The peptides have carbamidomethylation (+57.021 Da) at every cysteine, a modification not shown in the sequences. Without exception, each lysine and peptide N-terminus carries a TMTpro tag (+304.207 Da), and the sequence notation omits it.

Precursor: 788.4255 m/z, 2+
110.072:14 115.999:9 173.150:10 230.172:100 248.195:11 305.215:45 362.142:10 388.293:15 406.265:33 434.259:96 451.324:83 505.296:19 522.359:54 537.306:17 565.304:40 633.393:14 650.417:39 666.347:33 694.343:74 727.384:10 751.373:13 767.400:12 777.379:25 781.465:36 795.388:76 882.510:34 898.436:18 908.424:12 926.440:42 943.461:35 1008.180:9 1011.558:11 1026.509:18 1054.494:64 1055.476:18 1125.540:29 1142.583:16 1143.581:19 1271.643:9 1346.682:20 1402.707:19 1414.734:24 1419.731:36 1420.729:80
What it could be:
  EMETMQAK (secure, 99%)
Modifications: only the fixed ones
Molecular formula: C54[13C]14H116N12[15N]4O21S2
Error: +4.5 ppm
Cleavages seen: 7 of 7
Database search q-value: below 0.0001
Precursor neutral mass: 1574.836 Da
Peak assignments:
ion	m/z
intact tag	305.215
internal-MET	362.142
a1	406.265
b1	434.259
y1	451.324
y2	522.359
a2	537.306
b2	565.304
y3-NH3	633.393
y3	650.417
a3	666.347
b3	694.343
a4	767.400
b4-H2O	777.379
y4	781.465
b4	795.388
y5	882.510
a5	898.436
b5-H2O	908.424
b5	926.440
y6	1011.558
b6	1054.494
b7	1125.540
y7	1142.583
y7 iso1	1143.581

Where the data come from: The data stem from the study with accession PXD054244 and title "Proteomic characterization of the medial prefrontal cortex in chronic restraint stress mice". The sample under study is from Mus musculus. The sample: material: medial prefrontal cortex. Digested with trypsin. MS instrument: Orbitrap Fusion Lumos.